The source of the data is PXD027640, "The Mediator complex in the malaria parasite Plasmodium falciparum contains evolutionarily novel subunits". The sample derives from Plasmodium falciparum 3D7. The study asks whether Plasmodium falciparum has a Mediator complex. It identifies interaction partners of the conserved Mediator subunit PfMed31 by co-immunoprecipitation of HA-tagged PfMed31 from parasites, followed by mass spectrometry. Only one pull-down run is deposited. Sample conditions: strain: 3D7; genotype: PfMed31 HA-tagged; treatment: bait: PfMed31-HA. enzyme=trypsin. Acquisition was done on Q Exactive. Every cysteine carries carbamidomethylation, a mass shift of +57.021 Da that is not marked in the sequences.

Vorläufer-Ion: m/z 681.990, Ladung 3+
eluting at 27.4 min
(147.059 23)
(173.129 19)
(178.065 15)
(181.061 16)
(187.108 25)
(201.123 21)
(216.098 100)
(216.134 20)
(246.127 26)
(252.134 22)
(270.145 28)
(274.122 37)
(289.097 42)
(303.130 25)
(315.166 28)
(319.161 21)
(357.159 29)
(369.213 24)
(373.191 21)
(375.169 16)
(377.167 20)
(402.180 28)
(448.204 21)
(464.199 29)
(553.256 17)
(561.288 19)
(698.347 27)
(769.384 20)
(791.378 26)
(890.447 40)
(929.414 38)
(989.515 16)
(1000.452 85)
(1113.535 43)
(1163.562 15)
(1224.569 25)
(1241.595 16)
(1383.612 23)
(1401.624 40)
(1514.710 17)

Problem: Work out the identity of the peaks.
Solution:
216.098,b2
1000.452,y9
1113.535,y10
289.097,internal CQ
1401.624,y12
929.414,y8
274.122,internal IC
315.166,internal SQV
402.180,internal ICQ
698.347,y6
246.127,internal IC-28
303.130,b3
1224.569,y11-17
1383.612,y12-18
448.204,y4
319.161,y3
373.191,internal VIC
769.384,y7
561.288,y5
1514.710,y13
1241.595,y11

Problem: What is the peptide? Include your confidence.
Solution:
- TNSQVICQIACAHIEGDK, probability 99%